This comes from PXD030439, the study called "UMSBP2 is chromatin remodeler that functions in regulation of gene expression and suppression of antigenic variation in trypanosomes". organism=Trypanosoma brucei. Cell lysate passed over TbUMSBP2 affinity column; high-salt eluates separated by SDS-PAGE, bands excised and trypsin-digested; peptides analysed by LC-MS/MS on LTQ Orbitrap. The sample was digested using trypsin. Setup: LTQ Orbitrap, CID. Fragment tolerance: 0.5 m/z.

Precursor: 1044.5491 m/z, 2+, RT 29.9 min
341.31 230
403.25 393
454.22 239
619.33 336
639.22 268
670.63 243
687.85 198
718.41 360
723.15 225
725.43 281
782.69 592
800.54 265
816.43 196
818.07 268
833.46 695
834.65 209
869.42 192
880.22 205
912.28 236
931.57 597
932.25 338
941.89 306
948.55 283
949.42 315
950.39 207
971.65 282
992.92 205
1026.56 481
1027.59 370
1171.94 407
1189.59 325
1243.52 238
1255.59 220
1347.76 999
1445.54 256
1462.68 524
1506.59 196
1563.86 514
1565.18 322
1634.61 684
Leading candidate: LINIATDSAQLDDVTDKQK
Assignment confidence: almost certain, 99%
Calculated mass: 2087.0746 Da; Source protein: Lipophosphoglycan biosynthetic protein, putative (Tb03.28C22.1060, Q57W94); Organism: Trypanosoma brucei
Annotated peaks: 341.31 [b(3)] | 403.25 [y(3)] | 454.22 [b(4)] | 619.33 [y(5)] | 718.41 [y(6)] | 782.69 [y(14)^2] | 800.54 [a(8)] | 816.43 [y(7)-NH3] | 818.07 [y(15)^2] | 833.46 [y(7)] | 834.65 [y(7)+i] | 931.57 [y(17)^2] | 948.55 [y(8)] | 971.65 [b(18)^2] | 1189.59 [y(10)] | 1243.52 [y(11)-NH3] | 1255.59 [b(12)] | 1347.76 [y(12)] | 1462.68 [y(13)] | 1563.86 [y(14)] | 1634.61 [y(15)]